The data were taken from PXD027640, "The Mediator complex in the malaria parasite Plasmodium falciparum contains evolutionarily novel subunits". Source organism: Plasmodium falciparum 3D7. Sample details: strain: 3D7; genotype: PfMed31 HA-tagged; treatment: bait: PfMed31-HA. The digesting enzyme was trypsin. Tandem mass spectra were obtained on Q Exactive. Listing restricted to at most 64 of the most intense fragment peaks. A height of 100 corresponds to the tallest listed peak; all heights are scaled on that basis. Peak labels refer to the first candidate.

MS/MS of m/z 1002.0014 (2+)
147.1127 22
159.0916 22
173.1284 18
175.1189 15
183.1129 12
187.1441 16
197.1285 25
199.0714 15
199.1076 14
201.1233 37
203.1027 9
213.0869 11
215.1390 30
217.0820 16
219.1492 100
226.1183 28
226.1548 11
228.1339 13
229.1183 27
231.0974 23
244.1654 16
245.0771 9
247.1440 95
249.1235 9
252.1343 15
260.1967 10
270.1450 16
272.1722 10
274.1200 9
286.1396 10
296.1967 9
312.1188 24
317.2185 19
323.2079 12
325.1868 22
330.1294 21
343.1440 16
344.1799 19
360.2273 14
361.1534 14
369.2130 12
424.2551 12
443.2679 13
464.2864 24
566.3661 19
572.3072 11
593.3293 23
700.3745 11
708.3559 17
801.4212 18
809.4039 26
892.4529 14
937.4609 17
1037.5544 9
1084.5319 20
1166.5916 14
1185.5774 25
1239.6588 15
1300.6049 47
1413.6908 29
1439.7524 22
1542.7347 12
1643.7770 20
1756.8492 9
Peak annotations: y1 +K 147.1127; y2 +I 260.1967; y3 +G 317.2185; y4 +F 464.2864; y5 +E 593.3293; y6 +D 708.3559; y7 +T 809.4039; y8 +Q 937.4609; y9 +F 1084.5319; y10 +T 1185.5774; y11 +D 1300.6049; y12 +I 1413.6908; y13 +E 1542.7347; y14 +T 1643.7770; y15 +L 1756.8492; b2 +FV 247.1440; b3 +L 360.2273; b4-H2O 443.2679; b5-H2O 572.3072; a2 219.1492; int. LT-CO 187.1441; int. LT-H2O 197.1285; int. DT-H2O 199.0714; int. ID-CO 201.1233; int. TE-CO 203.1027; int. TE-H2O 213.0869; int. LT 215.1390; int. DT 217.0820; int. ID 229.1183; int. TE 231.0974; int. DE 245.0771; int. TF 249.1235; int. LTE 344.1799
Candidates, best first:
1. FVLTEIDTFQTDEFGIK, probability 99%
PTMs: none; Formula: C93H139N19O30; Precursor mass error: -2.6 ppm; Matched intensity: 63%; Backbone bonds with an ion: 15 of 16; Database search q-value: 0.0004; Protein match: ATP-dependent RNA helicase DBP10, putative (PF3D7_0827000, Q8IBA2); Precursor neutral mass: 2001.988 Da; Residues the ladder does not order: F1-V2